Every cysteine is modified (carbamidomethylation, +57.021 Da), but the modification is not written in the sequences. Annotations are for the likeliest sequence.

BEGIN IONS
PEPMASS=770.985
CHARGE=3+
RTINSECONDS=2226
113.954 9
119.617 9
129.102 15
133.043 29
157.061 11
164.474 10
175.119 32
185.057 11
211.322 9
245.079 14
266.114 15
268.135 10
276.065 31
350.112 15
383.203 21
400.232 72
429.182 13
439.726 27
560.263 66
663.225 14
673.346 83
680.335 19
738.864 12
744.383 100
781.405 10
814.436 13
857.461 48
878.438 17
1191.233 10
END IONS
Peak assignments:
175.119,y1
400.232,y3
560.263,y4
673.346,y5
744.383,y6
857.461,y7
276.065,b2
663.225,b12^2
383.203,y3-NH3
133.043,a1
245.079,int DE
Interpretation: CDGQKDCSDGSDELALCPQR [very likely]
Molecular formula: C88H143N29O38S3
Explained intensity: 68%
Backbone bonds with an ion: 8 of 19
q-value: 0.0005
Species: Homo sapiens
Order not fixed by the main ion series: C1-D2, G3-D12, P18-Q19

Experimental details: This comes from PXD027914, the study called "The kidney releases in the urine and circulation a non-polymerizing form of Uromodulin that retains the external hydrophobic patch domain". Organism(s): Homo sapiens. Recorded for this sample: material: urine; method: Orbitrap Exploris 480, FAIMS 3 compensation voltages, 180 min gradient. Peptides were generated by digestion with trypsin. Fragmentation = HCD.